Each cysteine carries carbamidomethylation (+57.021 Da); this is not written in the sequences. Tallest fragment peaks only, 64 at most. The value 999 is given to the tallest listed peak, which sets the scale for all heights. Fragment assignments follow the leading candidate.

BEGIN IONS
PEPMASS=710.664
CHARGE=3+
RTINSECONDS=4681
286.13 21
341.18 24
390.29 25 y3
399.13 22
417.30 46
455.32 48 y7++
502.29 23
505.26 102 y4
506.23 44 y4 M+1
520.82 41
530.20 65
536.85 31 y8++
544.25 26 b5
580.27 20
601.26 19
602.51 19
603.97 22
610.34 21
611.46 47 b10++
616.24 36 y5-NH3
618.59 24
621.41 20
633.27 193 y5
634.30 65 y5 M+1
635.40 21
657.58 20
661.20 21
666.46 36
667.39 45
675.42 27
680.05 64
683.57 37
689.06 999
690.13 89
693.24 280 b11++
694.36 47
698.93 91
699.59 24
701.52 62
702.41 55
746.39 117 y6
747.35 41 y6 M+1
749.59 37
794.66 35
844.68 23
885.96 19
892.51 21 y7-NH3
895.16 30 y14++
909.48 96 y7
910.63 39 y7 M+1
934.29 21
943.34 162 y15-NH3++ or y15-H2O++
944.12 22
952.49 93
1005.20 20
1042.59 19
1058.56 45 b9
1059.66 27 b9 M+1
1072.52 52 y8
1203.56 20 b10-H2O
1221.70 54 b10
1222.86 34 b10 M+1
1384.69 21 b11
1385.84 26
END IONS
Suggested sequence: NINTTYSTYYYLQDNTR 0.99
Calculated mass: 2128.9702 Da
Explained intensity: 41%
Bond coverage: 8 of 16
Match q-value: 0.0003
Protein match: Neutral metalloproteinase (HNR31_000623, A0A7V9Z4I5)
Residues: 253-269
Protein's organism: Thermaerobacillus caldiproteolyticus
Order not fixed by the main ion series: N1-N3, Y6-Y9, N15-R17

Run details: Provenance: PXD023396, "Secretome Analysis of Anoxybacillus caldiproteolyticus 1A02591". organism=Thermaerobacillus caldiproteolyticus. Sample conditions: strain: 1A02591; material: culture supernatant (secretome); medium: casein medium (0.3% casein, 0.2% yeast extract, artificial seawater, pH 7.5); time: 12 h growth at 55°C; extract: TCA/acetone precipitated proteins, trypsin digest; genome: JAEILW000000000. Digested with trypsin. Setup: LTQ Orbitrap Elite, CID. Low-resolution MS/MS; allow 0.5 m/z on fragment masses.